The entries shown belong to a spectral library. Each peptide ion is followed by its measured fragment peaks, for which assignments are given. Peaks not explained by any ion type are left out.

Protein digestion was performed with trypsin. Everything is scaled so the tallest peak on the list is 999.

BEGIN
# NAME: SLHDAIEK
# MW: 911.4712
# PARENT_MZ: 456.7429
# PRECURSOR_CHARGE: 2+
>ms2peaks
84.044 ... 53 [immonium E-H2O]
84.081 ... 447 [immonium K-NH3]
86.096 ... 440 [immonium L/I]
101.107 ... 51 [immonium K]
102.055 ... 186 [immonium E]
110.071 ... 717 [immonium H]
129.102 ... 723 [y1-H2O]
130.086 ... 384 [y1-NH3]
147.113 ... 520 [y1]
173.128 ... 899 [a2]
185.129 ... 20 [internal AI]
201.123 ... 93 [b2]
253.093 ... 170 [internal HD]
258.144 ... 175 [y2-H2O]
276.155 ... 156 [y2]
300.154 ... 46 [internal DAI]
320.171 ... 80 [b3-H2O]
324.130 ... 160 [internal HDA]
338.183 ... 137 [b3]
356.684 ... 999 [y6++]
389.238 ... 38 [y3]
413.229 ... 84 [y7++]
437.214 ... 166 [internal LHDA]
453.213 ... 110 [b4]
460.278 ... 96 [y4]
524.245 ... 204 [b5]
575.303 ... 231 [y5]
637.324 ... 78 [b6]
712.360 ... 257 [y6]
END
How sure: 99%

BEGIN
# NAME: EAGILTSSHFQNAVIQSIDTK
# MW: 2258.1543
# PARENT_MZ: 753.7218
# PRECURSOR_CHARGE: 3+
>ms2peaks
173.092 ... 247 [a2]
183.076 ... 925 [b2-H2O]
201.087 ... 145 [b2]
248.160 ... 757 [y2]
258.108 ... 727 [b3]
353.181 ... 246 [b4-H2O]
363.187 ... 207 [y3]
513.253 ... 171 [b10-H2O++]
563.303 ... 523 [y5]
691.366 ... 216 [y6]
804.449 ... 999 [y7]
903.519 ... 472 [y8]
1088.593 ... 296 [y10]
1216.647 ... 190 [y11]
END
How sure: 90%